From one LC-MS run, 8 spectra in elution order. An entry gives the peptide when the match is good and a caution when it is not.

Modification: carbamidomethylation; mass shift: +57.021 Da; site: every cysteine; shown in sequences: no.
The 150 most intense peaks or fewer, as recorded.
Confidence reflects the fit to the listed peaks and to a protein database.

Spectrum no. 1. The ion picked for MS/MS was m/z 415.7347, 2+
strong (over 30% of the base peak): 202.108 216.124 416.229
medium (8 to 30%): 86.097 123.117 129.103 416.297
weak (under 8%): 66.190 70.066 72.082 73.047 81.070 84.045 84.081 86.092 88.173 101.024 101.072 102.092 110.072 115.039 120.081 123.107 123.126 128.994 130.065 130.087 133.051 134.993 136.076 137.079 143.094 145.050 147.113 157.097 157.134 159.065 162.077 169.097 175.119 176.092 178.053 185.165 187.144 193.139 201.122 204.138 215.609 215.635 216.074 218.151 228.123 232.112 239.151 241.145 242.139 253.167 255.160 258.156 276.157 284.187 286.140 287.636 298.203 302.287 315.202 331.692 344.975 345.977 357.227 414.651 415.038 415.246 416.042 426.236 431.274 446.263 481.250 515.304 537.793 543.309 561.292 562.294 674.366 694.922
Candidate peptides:
1. GVIDGIEK, 0.70
Ion assignments: 72.082 is imm V, 84.045 is imm E-18, 84.081 is imm K-17, 86.097 is imm L/I, 129.103 is a2, 130.087 is y1-17, 147.113 is y1, 157.097 is b2, 276.157 is y2, 446.263 is y4, 561.292 is y5, 562.294 is y5 M+1

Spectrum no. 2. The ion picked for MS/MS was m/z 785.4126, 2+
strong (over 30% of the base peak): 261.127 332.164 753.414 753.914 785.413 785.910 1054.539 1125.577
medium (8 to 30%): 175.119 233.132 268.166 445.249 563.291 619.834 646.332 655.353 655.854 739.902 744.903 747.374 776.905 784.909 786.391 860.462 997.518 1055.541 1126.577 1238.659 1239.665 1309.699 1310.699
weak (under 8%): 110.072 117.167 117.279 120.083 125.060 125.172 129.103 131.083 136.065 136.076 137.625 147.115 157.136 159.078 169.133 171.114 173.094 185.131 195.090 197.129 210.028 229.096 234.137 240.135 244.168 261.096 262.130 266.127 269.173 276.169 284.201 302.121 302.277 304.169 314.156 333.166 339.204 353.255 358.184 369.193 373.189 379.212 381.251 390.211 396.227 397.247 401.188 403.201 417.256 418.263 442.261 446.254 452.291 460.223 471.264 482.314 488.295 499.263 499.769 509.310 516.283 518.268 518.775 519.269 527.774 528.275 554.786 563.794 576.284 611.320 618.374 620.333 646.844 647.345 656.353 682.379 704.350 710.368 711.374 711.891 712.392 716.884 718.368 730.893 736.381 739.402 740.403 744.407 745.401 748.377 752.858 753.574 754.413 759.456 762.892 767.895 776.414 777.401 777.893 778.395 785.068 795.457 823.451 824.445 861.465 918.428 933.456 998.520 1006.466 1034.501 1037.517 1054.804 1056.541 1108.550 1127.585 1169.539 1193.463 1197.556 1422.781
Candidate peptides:
1. M(ox)LAIAGHLTQQNTR, 0.99
Formula: C65H112N22O21S
Calculated monoisotopic mass: 1568.8093 Da
Error: +0.9 ppm
Cleavage: one end was not made by the enzyme
Ion assignments: 110.072 is imm H, 175.119 is y1, 195.090 is internal-GH, 197.129 is b2-64, 233.132 is a2, 234.137 is a2 M+1, 261.127 is b2, 262.130 is b2 M+1, 266.127 is internal-AGH, 268.166 is b3-64, 276.169 is y2, 304.169 is a3, 314.156 is b3-18, 332.164 is b3, 333.166 is b3 M+1, 379.212 is internal-IAGH, 381.251 is b4-64, 390.211 is y3, 417.256 is a4, 418.263 is a4 M+1, 445.249 is b4, 446.254 is b4 M+1, 452.291 is b5-64, 499.263 is y8^2+, 499.769 is y8^2+ M+1, 509.310 is b6-64, 516.283 is b5, 518.268 is y4, 519.269 is y4 M+1, 527.774 is y9^2+, 528.275 is y9^2+ M+1, 563.291 is y10^2+, 563.794 is y10^2+ M+1, 611.320 is y11-17^2+, 619.834 is y11^2+, 620.333 is y11^2+ M+1, 646.332 is y5, 646.844 is y12-17^2+, 655.353 is y12^2+, 655.854 is y12^2+ M+1, 656.353 is y12^2+ M+2, 710.368 is b7, 711.374 is b7 M+1, 711.891 is y13^2+, 712.392 is y13^2+ M+1, 747.374 is y6, 748.377 is y6 M+1, 753.414 is p-64^2+, 753.914 is p-64^2+ M+1, 754.413 is p-64^2+ M+2, 759.456 is b8-64, 776.414 is p-18^2+, 776.905 is p-17^2+, 777.401 is p-17^2+ M+1, 785.413 is p^2+, 785.910 is p^2+ M+1, 795.457 is a8, 823.451 is b8, 860.462 is y7, 861.465 is y7 M+1, 997.518 is y8, 998.520 is y8 M+1, 1037.517 is y9-17, 1054.539 is y9, 1055.541 is y9 M+1, 1056.541 is y9 M+2, 1108.550 is y10-17, 1125.577 is y10, 1126.577 is y10 M+1, 1127.585 is y10 M+2, 1238.659 is y11, 1239.665 is y11 M+1, 1309.699 is y12, 1310.699 is y12 M+1, 1422.781 is y13

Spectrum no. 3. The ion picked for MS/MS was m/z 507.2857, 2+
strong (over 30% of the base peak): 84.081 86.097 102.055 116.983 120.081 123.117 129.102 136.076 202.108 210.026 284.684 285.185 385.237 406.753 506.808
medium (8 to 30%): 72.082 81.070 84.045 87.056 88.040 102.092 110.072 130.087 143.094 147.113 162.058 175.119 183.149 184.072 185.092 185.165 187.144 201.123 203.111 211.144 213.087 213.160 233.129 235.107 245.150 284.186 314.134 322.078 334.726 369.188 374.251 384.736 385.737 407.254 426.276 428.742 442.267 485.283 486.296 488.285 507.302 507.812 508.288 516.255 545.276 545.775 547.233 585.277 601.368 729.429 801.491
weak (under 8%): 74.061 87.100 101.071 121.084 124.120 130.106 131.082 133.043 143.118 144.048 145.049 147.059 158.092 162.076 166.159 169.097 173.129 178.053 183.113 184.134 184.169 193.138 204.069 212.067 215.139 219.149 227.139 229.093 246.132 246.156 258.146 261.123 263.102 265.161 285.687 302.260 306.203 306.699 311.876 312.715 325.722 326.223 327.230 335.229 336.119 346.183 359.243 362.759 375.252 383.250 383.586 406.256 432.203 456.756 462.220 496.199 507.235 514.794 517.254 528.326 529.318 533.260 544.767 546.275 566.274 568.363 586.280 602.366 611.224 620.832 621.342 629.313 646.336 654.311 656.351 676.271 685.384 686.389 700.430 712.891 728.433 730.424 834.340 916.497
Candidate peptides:
1. PDTVIEAIR, 0.55
Ion assignments: 72.082 is imm V, 74.061 is imm T, 84.045 is imm E-18, 86.097 is imm L/I, 87.100 is imm L/I M+1, 88.040 is imm D, 102.055 is imm E, 158.092 is y1-17, 175.119 is y1, 185.092 is a2, 213.087 is b2, 314.134 is b3, 359.243 is y3, 488.285 is y4, 601.368 is y5, 602.366 is y5 M+1, 700.430 is y6, 801.491 is y7, 916.497 is y8

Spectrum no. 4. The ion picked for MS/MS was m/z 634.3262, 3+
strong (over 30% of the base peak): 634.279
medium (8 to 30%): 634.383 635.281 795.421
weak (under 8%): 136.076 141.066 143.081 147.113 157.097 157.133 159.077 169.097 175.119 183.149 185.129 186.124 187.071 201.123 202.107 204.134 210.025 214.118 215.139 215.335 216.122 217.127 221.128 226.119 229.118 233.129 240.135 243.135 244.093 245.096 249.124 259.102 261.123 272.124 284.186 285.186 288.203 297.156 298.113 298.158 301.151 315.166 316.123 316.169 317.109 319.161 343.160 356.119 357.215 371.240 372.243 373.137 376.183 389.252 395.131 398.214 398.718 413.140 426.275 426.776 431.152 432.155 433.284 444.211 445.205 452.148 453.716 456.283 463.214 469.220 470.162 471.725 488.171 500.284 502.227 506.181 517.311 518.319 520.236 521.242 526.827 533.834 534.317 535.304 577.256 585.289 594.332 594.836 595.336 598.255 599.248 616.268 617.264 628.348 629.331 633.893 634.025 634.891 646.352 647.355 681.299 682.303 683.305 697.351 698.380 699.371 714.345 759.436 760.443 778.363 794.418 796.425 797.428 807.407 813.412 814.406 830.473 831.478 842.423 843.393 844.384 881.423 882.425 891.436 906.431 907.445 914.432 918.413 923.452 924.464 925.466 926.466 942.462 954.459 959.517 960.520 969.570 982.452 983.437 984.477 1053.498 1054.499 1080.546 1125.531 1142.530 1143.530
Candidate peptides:
1. VEKVN(deam)GANEEALEQTLR, 0.80
2. VEKVNGAN(deam)EEALEQTLR, 0.15
Source protein: Flagellar outer arm dynein 14 kDa light chain LC5 (Esi_0164_0065, D7FM89)
Ion assignments, taking the likeliest candidate: 175.119 is y1, 186.124 is y3-18^2+, 201.123 is a2, 229.118 is b2, 244.093 is internal-N(deam)GA, 245.096 is internal-N(deam)GA M+1, 272.124 is internal-VN(deam)G, 288.203 is y2, 315.166 is y5-17^2+, 343.160 is internal-VN(deam)GA, 357.215 is b3, 371.240 is y3-18, 373.137 is internal-NEE, 389.252 is y3, 456.283 is b4, 463.214 is b9-17^2+, 471.725 is b9^2+, 500.284 is y4-17, 517.311 is y4, 628.348 is y5-18, 629.331 is y5-17, 646.352 is y5, 647.355 is y5 M+1, 699.371 is b7, 714.345 is y13-18^2+, 759.436 is y6, 760.443 is y6 M+1, 813.412 is b8, 830.473 is y7, 831.478 is y7 M+1, 942.462 is b9, 959.517 is y8, 960.520 is y8 M+1, 1142.530 is b11, 1143.530 is b11 M+1

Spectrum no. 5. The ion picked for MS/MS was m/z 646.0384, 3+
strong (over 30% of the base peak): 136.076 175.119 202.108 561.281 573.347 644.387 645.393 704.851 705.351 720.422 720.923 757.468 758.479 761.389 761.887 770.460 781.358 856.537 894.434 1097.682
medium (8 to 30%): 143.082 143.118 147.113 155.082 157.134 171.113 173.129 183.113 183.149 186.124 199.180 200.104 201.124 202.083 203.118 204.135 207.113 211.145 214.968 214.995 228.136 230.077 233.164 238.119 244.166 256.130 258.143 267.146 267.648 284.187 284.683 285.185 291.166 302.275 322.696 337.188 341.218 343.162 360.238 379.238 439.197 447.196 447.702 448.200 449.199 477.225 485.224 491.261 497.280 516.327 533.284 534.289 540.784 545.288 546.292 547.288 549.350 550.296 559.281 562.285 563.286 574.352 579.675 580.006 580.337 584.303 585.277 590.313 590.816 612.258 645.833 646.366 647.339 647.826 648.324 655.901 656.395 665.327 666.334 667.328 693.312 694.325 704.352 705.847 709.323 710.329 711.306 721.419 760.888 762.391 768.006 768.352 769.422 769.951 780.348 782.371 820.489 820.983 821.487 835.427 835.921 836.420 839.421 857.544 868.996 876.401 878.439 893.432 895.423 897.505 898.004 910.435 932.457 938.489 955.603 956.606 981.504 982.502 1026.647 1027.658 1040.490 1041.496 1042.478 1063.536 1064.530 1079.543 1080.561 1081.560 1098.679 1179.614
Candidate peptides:
1. AAGPTVENVAAVVLAGGVGKR, 0.99
Formula: C84H146N26O26
Calculated monoisotopic mass: 1935.0902 Da
Error: +1.7 ppm
Source protein: 2-C-methyl-D-erythritol 4-phosphate cytidylyltransferase, chloroplastic (CMS, D7G3Q7)
Cleavage: one end was not made by the enzyme
Ion assignments: 143.082 is b2, 175.119 is y1, 200.104 is b3, 238.119 is internal-GPT-18, 256.130 is internal-GPT, 322.696 is y7^2+, 341.218 is internal-VAAV, 343.162 is internal-VEN, 360.238 is y3, 379.238 is y8^2+, 497.280 is b6, 516.327 is y5, 549.350 is y12^2+, 573.347 is y6, 574.352 is y6 M+1, 579.675 is y18^3+, 580.006 is y18^3+ M+1, 580.337 is y18^3+ M+2, 644.387 is y7, 645.393 is y7 M+1, 655.901 is y14^2+, 720.422 is y15^2+, 720.923 is y15^2+ M+1, 721.419 is y15^2+ M+2, 757.468 is y8, 769.951 is y16^2+, 820.489 is y17^2+, 839.421 is b9, 856.537 is y9, 857.544 is y9 M+1, 868.996 is y18^2+, 893.432 is b10-17, 897.505 is y19^2+, 898.004 is y19^2+ M+1, 955.603 is y10, 956.606 is y10 M+1, 981.504 is b11, 982.502 is b11 M+1, 1026.647 is y11, 1027.658 is y11 M+1, 1063.536 is b12-17, 1080.561 is b12, 1081.560 is b12 M+1, 1097.682 is y12, 1098.679 is y12 M+1

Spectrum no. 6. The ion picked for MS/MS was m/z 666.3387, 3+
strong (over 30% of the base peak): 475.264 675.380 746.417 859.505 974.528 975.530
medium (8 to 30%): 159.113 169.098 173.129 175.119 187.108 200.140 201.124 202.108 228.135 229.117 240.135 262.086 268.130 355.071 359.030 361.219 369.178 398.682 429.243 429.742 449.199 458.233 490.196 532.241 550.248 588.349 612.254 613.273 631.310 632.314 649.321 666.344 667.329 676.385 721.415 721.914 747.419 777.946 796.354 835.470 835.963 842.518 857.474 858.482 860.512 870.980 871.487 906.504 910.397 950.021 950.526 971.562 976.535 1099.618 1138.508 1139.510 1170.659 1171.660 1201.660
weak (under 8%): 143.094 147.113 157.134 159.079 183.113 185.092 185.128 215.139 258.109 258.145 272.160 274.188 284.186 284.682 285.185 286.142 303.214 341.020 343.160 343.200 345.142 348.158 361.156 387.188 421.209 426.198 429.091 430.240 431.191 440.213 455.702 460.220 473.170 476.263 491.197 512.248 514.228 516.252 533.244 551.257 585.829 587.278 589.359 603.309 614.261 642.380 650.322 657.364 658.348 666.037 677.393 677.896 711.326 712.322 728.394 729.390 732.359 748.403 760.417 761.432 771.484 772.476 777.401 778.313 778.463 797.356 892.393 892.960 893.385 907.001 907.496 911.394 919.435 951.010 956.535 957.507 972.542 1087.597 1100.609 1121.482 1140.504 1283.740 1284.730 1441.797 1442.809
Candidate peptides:
1. PSTYTVM(ox)NLDLASLNSVR, 0.99
Formula: C85H141N23O30S
Calculated monoisotopic mass: 1995.9935 Da
Error: +0.4 ppm
Source protein: protochlorophyllide reductase (POR, D8LBZ8)
Cleavage: one end was not made by the enzyme
Ion assignments: 157.134 is internal-LA-28, 159.113 is internal-SV-28, 169.098 is internal-SV-18, 173.129 is internal-TV-28, 175.119 is y1, 183.113 is internal-TV-18, 185.092 is b2, 185.128 is internal-LA, 187.108 is internal-SV, 200.140 is internal-NL-28, 201.124 is internal-TV, 228.135 is internal-NL, 229.117 is internal-LD, 258.145 is a3, 262.086 is internal-M(ox)N, 268.130 is b3-18, 272.160 is internal-LAS, 274.188 is y2, 286.142 is b3, 343.160 is internal-NLD, 348.158 is internal-TVM(ox), 361.156 is internal-VM(ox)N, 361.219 is y3, 387.188 is internal-DLAS, 421.209 is a4, 431.191 is b4-18, 449.199 is b4, 458.233 is y4-17, 475.264 is y4, 490.196 is internal-M(ox)NLD, 491.197 is internal-M(ox)NLD M+1, 532.241 is b5-18, 533.244 is b5-18 M+1, 550.248 is b5, 588.349 is y5, 631.310 is b6-18, 632.314 is b6-18 M+1, 649.321 is b6, 650.322 is b6 M+1, 657.364 is y6-18, 658.348 is y6-17, 675.380 is y6, 676.385 is y6 M+1, 677.393 is y6 M+2, 729.390 is y7-17, 732.359 is b7-64, 746.417 is y7, 747.419 is y7 M+1, 796.354 is b7, 797.356 is b7 M+1, 859.505 is y8, 860.512 is y8 M+1, 892.393 is b8-18, 910.397 is b8, 911.394 is b8 M+1, 957.507 is y9-17, 974.528 is y9, 975.530 is y9 M+1, 976.535 is y9 M+2, 1121.482 is b10-17, 1138.508 is b10, 1139.510 is b10 M+1, 1140.504 is b10 M+2, 1201.660 is y11

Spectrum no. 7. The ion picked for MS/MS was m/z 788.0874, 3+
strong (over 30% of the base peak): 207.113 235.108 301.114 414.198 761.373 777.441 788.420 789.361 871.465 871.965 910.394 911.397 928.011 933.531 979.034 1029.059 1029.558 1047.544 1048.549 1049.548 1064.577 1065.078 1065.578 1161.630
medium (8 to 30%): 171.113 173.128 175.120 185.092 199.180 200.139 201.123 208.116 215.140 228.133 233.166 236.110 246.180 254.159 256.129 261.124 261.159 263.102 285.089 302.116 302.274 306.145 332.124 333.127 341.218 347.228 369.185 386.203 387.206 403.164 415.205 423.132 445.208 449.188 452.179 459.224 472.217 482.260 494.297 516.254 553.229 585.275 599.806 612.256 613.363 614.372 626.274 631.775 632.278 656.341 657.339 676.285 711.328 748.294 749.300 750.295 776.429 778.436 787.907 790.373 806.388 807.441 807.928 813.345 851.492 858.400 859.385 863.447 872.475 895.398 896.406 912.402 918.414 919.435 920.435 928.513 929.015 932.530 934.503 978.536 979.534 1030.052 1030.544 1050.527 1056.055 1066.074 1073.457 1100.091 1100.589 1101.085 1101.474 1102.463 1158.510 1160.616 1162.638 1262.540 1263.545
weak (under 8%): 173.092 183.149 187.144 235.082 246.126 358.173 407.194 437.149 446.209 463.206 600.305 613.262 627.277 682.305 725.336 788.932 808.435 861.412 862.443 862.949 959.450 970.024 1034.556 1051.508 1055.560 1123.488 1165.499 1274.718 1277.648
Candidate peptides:
1. YAATTIQSNYERIPFLFTVK, 0.99
Formula: C111H168N26O31
Calculated monoisotopic mass: 2361.2369 Da
Error: +1.5 ppm
Source protein: Manganese stabilising protein (PsbO, D8LG03)
Cleavage: one end was not made by the enzyme
Ion assignments: 207.113 is a2, 208.116 is a2 M+1, 235.108 is b2, 236.110 is b2 M+1, 246.180 is y2, 306.145 is b3, 347.228 is y3, 407.194 is b4, 494.297 is y4, 807.441 is y13^2+, 851.492 is y7, 871.465 is y14^2+, 871.965 is y14^2+ M+1, 928.011 is y15^2+, 928.513 is y15^2+ M+1, 929.015 is y15^2+ M+2, 970.024 is y16-17^2+, 978.536 is y16^2+, 979.034 is y16^2+ M+1, 979.534 is y16^2+ M+2, 1029.059 is y17^2+, 1029.558 is y17^2+ M+1, 1030.052 is y17^2+ M+2, 1050.527 is b18-17^2+, 1055.560 is y18-18^2+, 1056.055 is y18-17^2+, 1064.577 is y18^2+, 1065.078 is y18^2+ M+1, 1065.578 is y18^2+ M+2, 1066.074 is y18^2+ M+3, 1100.091 is y19^2+, 1100.589 is y19^2+ M+1, 1101.085 is y19^2+ M+2

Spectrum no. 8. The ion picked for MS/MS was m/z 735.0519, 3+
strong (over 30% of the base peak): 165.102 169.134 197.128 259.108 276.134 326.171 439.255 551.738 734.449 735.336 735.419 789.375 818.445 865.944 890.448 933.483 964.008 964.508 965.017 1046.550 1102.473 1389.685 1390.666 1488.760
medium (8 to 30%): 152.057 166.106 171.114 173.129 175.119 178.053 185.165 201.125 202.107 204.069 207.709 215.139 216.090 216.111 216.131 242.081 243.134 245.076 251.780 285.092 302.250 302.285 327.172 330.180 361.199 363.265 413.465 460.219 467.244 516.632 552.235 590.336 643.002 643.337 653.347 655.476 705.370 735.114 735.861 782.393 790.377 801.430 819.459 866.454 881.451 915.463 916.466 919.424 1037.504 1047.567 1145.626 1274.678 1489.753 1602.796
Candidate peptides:
1. FQPVEIVDEVIDLDTKWR with an M+1 precursor, 0.99
Formula: C101H156N24O31
Calculated monoisotopic mass: 2201.1368 Da
Source protein: serine--tRNA ligase (Esi_0243_0011, D7FT02)
Ion assignments: 175.119 is y1, 259.108 is b2-17, 276.134 is b2, 326.171 is internal-PVE, 327.172 is internal-PVE M+1, 361.199 is y2, 439.255 is internal-PVEI, 467.244 is y7^2+, 590.336 is y4, 653.347 is internal-PVEIVD, 705.370 is y5, 801.430 is y13^2+, 818.445 is y6, 865.944 is y14^2+, 915.463 is y7-18, 916.466 is y7-18 M+1, 933.483 is y7, 964.008 is y16^2+, 964.508 is y16^2+ M+1, 965.017 is y16^2+ M+2, 1046.550 is y8, 1145.626 is y9, 1274.678 is y10, 1389.685 is y11, 1488.760 is y12, 1489.753 is y12 M+1

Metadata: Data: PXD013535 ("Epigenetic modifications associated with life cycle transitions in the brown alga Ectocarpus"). Taxon: Ectocarpus siliculosus. Experimental condition: strain: Ec32; material: histones from isolated nuclei; extract: acid-extracted histones, SDS-PAGE gel band, protease digest. Peptides were generated by digestion with trypsin. Measured on Q Exactive HF-X (HCD).